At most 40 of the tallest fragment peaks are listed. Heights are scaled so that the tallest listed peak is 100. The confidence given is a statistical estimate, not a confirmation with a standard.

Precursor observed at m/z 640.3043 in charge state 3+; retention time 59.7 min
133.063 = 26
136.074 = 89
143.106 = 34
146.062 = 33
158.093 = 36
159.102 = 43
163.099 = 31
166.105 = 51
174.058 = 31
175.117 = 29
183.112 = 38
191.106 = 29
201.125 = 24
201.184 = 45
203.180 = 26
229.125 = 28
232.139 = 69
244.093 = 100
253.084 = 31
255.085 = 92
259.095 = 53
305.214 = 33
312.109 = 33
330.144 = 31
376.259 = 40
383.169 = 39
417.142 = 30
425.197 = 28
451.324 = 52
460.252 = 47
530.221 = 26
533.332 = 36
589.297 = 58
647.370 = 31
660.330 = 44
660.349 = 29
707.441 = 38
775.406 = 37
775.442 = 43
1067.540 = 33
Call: (+42.01)-MDQLSAISEELAEIDGR
ID confidence: 99%
Alternatives: none
PTMs: acetylation on the N-terminus
Elemental formula: C79H131N21O32S
Theoretical neutral mass: 1917.8990 Da
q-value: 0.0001
Measured neutral mass: 1917.891 Da
Order not shown by the fragments: D2-Q3, S5-L11, I14-D15
Matched peaks: 146.062 -> a1, 158.093 -> y1-NH3, 174.058 -> b1, 175.117 -> y1, 232.139 -> y2, 330.144 -> y3-NH3, 417.142 -> b3, 460.252 -> y4, 530.221 -> b4, 589.297 -> y5, 660.330 -> y6

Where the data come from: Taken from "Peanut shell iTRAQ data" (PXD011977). The sample comes from Arachis hypogaea. Sample conditions: run type: fraction series; material: shell; extract: high-pH reversed-phase peptide fraction; itraq channels: mixed treatment conditions. The enzyme used for digestion was trypsin. Source instrument: TripleTOF 5600.